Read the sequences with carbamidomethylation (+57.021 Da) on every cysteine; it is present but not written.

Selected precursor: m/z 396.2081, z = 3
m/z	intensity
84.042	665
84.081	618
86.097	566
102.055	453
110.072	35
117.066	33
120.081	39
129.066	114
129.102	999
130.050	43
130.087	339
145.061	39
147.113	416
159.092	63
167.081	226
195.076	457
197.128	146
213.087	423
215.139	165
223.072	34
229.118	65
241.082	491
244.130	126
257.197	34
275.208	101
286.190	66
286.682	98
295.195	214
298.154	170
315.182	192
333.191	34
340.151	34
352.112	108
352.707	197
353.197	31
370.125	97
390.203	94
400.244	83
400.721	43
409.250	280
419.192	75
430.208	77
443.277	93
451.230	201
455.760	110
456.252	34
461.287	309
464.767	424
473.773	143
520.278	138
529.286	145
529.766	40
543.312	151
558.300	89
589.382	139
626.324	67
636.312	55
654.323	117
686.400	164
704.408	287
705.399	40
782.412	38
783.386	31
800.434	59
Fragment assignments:
147.113: y1 +K
275.208: y2 +K
461.287: y3 +W
589.382: y4 +K
295.195: y4^2+
704.408: y5 +D
352.707: y5^2+
409.250: y6^2+ +L
473.773: y7^2+ +E
241.082: b2 +[Gln->pyro-Glu]-QE
370.125: b3 +E
129.102: y1-H2O
130.087: y1-NH3
257.197: y2-H2O
443.277: y3-H2O
286.682: y4-NH3^2+
686.400: y5-H2O
400.244: y6-H2O^2+
464.767: y7-H2O^2+
529.286: y8-H2O^2+
223.072: b2-H2O
352.112: b3-H2O
213.087: a2
390.203: prec-H2O^3+
229.118: int LD
244.130: int DK
315.182: int KW
430.208: int DKW
558.300: int DKWK
84.081: immonium K-NH3
86.097: immonium L/I
102.055: immonium E
159.092: immonium W
Possible identities:
1) [Gln->pyro-Glu]-QEELDKWKK (confidence 99%)
Formula: C54H83N13O17; Mass error: -0.4 ppm; Intensity explained: 69%; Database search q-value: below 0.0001; From protein: Prefoldin subunit 2 (SMACR_04864, A0A8S9A147); Observed mass: 1185.602 Da; Residues whose order the peaks leave open: Q1-E2

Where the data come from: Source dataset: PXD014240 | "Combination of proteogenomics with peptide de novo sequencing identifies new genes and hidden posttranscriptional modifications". The specimen is from Sordaria macrospora. The protease used was trypsin.